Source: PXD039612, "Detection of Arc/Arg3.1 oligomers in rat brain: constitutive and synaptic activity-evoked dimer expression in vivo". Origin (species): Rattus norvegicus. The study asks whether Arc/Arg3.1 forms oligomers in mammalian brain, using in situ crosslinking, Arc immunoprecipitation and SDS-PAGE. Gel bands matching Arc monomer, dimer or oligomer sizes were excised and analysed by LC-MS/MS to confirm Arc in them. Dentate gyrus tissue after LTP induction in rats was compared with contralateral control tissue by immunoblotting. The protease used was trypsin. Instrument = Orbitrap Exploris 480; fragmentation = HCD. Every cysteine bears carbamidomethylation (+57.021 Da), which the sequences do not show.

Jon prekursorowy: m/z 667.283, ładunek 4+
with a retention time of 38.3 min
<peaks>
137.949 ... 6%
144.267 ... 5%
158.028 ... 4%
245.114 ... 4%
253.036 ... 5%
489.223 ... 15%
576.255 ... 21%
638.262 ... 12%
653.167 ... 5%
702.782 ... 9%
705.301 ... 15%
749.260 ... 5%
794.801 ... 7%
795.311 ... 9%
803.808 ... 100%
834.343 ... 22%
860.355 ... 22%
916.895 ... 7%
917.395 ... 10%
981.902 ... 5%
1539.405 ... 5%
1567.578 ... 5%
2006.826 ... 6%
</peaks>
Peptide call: EREREDESEDESDILEESPCGR
Match confidence: very likely
PTMs: only the fixed ones | Calculated mass: 2665.1046 Da | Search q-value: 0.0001 | Organism: Rattus norvegicus | Precursor neutral mass: 2665.103 Da | Stretches of unproven order: E1-D10, S12-D13, P19-R22
Ion assignments: y4 = 489.223, y4(2+) = 245.114, y5 = 576.255, y6 = 705.301, y7 = 834.343, b10(2+) = 638.262, b11(2+) = 702.782, b13(2+) = 803.808, b14(2+) = 860.355, b15(2+) = 916.895, b13-H2O(2+) = 794.801, b15(2+) M+1 = 917.395